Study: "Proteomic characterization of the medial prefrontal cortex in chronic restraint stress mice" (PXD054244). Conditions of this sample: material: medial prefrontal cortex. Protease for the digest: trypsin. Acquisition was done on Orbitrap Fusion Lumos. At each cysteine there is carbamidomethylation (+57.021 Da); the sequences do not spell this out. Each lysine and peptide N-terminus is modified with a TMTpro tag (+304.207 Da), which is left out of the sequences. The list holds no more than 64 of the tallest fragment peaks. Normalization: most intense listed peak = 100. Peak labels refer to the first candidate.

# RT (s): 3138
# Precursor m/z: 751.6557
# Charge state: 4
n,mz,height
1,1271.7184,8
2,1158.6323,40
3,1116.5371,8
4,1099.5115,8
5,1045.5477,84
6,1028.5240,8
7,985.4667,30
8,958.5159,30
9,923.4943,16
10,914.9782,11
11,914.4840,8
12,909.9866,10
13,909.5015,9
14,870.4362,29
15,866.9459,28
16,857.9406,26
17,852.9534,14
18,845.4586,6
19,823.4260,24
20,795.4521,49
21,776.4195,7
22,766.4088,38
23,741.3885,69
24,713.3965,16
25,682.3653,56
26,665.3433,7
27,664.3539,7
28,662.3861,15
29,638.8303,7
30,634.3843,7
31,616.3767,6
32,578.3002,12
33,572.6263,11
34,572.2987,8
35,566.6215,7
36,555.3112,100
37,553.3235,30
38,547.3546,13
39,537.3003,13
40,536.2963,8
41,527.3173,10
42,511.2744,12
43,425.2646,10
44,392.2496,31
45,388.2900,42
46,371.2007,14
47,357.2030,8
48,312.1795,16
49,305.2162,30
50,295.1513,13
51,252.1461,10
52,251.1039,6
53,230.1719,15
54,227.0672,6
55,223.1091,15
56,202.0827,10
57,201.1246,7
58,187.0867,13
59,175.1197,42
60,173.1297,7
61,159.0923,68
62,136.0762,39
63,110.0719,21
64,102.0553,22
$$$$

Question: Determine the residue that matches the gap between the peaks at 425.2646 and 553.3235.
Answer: Gap: 128.0589 | Match: glutamine (Q) | Residue mass: 128.0586

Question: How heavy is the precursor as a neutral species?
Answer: The calculation (m/z − 1.00728) × 4 returns 3002.594 Da.

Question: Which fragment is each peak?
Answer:
102.0553: imm E
110.0719: imm H
136.0762: imm Y
159.0923: imm W
173.1297: int. SL-CO
175.1197: y1
201.1246: int. SL
202.0827: int. NS
223.1091: int. SY-CO
251.1039: int. SY
295.1513: y2-NH3
305.2162: tag ion
312.1795: y2
392.2496: b1
425.2646: y3
527.3173: a2
536.2963: y4-NH3
537.3003: b2-H2O
547.3546: int. NK
553.3235: y4
555.3112: b2
616.3767: int. KNS-H2O
634.3843: int. KNS
662.3861: int. DNK
664.3539: y5-H2O
665.3433: y5-NH3
682.3653: y5
713.3965: a3
741.3885: b3
766.4088: b7²⁺
795.4521: y6
823.4260: b8²⁺
857.9406: b9-H2O²⁺
866.9459: b9²⁺
870.4362: b4
914.4840: b10-H2O²⁺
914.9782: b10-NH3²⁺
923.4943: b10²⁺
958.5159: y7
985.4667: b5
1028.5240: y8-NH3
1045.5477: y8
1099.5115: b6
1158.6323: y9
1271.7184: y10

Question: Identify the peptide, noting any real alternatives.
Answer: SYWEDNKNSLISYLEQIHR (99%)

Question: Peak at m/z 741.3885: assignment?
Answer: m/z 741.3885 = b3; the first 3 residues (SYW), charge 1+.